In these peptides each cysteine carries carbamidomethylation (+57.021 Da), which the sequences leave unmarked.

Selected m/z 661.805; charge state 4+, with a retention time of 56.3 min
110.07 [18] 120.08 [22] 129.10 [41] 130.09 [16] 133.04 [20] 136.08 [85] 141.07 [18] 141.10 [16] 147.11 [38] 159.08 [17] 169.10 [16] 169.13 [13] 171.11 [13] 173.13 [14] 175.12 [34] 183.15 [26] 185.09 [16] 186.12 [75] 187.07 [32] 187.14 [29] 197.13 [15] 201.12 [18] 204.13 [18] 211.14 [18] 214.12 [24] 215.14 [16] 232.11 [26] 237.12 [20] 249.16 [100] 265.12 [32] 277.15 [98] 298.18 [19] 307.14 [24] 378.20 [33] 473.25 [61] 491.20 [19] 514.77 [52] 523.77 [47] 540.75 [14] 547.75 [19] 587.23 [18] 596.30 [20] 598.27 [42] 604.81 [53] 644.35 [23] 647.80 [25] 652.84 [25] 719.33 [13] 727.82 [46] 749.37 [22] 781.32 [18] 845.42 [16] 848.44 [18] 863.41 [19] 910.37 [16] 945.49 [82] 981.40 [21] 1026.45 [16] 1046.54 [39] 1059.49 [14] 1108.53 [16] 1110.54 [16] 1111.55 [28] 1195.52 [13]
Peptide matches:
1. ADAPPHASSAATICVTLAEGHHCDR (highly likely)
Modifications: only the fixed ones; Elemental formula: C108H170N36O38S2; Bonds covered: 8 of 24; Source protein: von Willebrand factor A domain-containing protein 5B2 (VWA5B2, Q8N398); Protein positions: 240-264; Precursor neutral mass: 2643.191 Da; Order not shown by the fragments: A1-D2, A3-I13, A18-E19, G20-D24
Matched peaks: [(727.82, "y12++"), (598.27, "y10++"), (175.12, "y1"), (187.07, "b2"), (647.80, "y11++"), (981.40, "y8"), (133.04, "C(cam) immonium"), (547.75, "y9++"), (491.20, "y8++"), (781.32, "y6"), (110.07, "H immonium"), (159.08, "a2"), (1059.49, "b12-H2O"), (1195.52, "y10")]

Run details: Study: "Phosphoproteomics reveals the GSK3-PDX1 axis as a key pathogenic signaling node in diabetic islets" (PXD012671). The study's record names Homo sapiens and Mus musculus. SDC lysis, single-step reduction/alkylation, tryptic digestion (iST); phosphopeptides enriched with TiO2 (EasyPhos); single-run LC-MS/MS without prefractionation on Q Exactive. Sample conditions: material: pancreatic islets. Enzyme: trypsin. Fragmentation was carried out by HCD, with Q Exactive as the instrument.